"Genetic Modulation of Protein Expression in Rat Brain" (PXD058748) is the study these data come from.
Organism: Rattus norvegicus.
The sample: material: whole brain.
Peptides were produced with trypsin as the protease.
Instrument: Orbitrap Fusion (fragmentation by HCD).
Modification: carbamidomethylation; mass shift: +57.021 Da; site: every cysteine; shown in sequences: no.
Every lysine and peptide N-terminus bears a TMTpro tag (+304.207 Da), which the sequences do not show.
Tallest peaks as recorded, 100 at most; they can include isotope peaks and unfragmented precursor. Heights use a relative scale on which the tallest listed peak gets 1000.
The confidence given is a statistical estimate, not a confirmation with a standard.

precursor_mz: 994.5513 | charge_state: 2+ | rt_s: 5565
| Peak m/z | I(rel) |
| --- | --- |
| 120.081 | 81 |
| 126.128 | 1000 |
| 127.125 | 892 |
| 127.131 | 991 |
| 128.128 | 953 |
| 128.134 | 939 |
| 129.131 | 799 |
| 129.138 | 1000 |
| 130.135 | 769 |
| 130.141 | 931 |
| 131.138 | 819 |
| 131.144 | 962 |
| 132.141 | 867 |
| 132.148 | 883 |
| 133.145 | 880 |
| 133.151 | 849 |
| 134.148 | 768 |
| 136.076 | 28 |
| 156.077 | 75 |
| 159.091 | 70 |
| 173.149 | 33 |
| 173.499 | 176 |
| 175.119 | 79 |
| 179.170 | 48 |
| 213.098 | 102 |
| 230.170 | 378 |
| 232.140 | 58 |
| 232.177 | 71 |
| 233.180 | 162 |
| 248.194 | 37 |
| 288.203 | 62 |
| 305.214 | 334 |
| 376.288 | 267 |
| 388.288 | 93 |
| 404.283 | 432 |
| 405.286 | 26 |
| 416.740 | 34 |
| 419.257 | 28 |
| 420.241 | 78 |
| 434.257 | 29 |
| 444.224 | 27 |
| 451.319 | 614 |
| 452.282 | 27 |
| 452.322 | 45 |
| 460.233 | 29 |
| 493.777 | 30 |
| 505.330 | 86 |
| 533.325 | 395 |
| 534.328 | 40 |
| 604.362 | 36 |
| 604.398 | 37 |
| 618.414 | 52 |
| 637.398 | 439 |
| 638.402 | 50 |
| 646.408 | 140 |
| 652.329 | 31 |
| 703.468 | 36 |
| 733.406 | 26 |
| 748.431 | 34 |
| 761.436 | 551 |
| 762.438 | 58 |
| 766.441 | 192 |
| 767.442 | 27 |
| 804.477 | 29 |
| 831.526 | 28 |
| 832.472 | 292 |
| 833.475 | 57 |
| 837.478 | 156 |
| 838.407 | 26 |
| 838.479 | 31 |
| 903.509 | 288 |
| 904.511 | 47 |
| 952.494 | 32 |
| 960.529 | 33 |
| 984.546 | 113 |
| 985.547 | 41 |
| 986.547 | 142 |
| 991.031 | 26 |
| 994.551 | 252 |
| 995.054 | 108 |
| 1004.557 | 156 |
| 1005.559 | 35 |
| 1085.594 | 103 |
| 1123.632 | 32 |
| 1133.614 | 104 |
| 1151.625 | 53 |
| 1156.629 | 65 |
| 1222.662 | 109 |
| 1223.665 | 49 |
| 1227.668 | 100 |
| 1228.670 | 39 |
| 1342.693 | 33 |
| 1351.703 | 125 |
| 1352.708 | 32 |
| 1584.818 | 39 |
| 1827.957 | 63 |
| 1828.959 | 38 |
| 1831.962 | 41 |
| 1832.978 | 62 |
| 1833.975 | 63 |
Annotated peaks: 120.08 is imm(F); 126.13 is reporter; 127.13 is reporter; 127.13 is reporter; 128.13 is reporter; 128.13 is reporter; 129.13 is reporter; 129.14 is reporter; 130.14 is reporter; 130.14 is reporter; 131.14 is reporter; 131.14 is reporter; 132.14 is reporter; 132.15 is reporter; 133.15 is reporter; 133.15 is reporter; 134.15 is reporter; 159.09 is imm(W); 305.21 is tag ion; 376.29 is a1; 404.28 is b1; 405.29 is b1 M+1; 451.32 is y1; 452.32 is y1 M+1; 505.33 is a2; 533.33 is b2; 534.33 is b2 M+1; 618.41 is a3; 637.40 is y2; 638.40 is y2 M+1; 646.41 is b3; 748.43 is y3-H2O; 761.44 is b4; 762.44 is b4 M+1; 766.44 is y3; 767.44 is y3 M+1; 804.48 is a5; 832.47 is b5; 833.48 is b5 M+1; 837.48 is y4; 838.48 is y4 M+1; 903.51 is b6; 904.51 is b6 M+1; 984.55 is y5; 985.55 is y5 M+1; 986.55 is b7-H2O; 994.55 is parent++; 995.05 is parent++ M+1; 1004.56 is b7; 1005.56 is b7 M+1; 1085.59 is y6; 1123.63 is a8; 1133.61 is b8-H2O; 1151.63 is b8; 1156.63 is y7; 1222.66 is b9; 1223.67 is b9 M+1; 1227.67 is y8; 1228.67 is y8 M+1; 1342.69 is y9; 1351.70 is b10; 1352.71 is b10 M+1; 1584.82 is y11
Top candidate: VELDAATFAEWK, probability 99%
Modifications: only the fixed ones
Molecular formula: C80[13C]14H144N16[15N]4O26
Calculated monoisotopic mass: 1987.0912 Da
Mass error: -1.6 ppm
Matched intensity: 90%
Bonds covered: 11 of 11
Neutral mass: 1987.088 Da
Order not shown by the fragments: none